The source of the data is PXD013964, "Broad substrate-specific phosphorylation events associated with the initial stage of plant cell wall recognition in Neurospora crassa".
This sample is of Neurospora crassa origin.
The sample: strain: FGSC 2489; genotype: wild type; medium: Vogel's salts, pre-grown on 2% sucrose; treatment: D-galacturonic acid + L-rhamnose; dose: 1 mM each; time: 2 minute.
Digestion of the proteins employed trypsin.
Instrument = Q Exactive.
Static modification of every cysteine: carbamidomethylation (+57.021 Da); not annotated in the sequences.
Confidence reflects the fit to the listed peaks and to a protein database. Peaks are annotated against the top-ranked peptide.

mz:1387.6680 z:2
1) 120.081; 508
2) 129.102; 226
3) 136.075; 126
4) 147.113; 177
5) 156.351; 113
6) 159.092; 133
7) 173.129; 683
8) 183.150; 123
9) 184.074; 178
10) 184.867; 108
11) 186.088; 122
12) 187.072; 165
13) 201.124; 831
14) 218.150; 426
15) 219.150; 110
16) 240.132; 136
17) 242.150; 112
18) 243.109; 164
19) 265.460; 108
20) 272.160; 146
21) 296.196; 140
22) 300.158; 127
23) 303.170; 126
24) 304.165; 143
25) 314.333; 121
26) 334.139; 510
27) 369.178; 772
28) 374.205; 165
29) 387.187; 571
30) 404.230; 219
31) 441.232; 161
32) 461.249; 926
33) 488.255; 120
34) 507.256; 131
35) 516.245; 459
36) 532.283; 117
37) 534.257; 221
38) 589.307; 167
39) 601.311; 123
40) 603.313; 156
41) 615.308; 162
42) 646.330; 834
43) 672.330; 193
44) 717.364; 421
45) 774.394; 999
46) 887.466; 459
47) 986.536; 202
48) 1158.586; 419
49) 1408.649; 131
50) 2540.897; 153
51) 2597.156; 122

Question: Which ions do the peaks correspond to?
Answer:
y1 147.113
y2 218.150
y3 404.230
y4 461.249
y5 589.307
y6 646.330
y7 717.364
y8 774.394
y9 887.466
y10 986.536
y12 1158.586
b2 201.124
b3 272.160
b4 387.187
b5 534.257
y1-H2O 129.102
b4-H2O 369.178
b5-H2O 516.245
b6-H2O 615.308
b7-H2O 672.330
a2 173.129
internal-GQ 186.088
internal-AD 187.072
internal-GLA 242.150
internal-GQG 243.109
internal-FVG 304.165
internal-ADF 334.139
immonium F 120.081
immonium Y 136.075
immonium W 159.092

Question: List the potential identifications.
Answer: SLADFVGLAACGGFSYGDVLGAGQGWAK
Probability correct: 0.99

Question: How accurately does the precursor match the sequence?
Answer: +1.6 ppm, based on a calculated m/z of 1387.6658.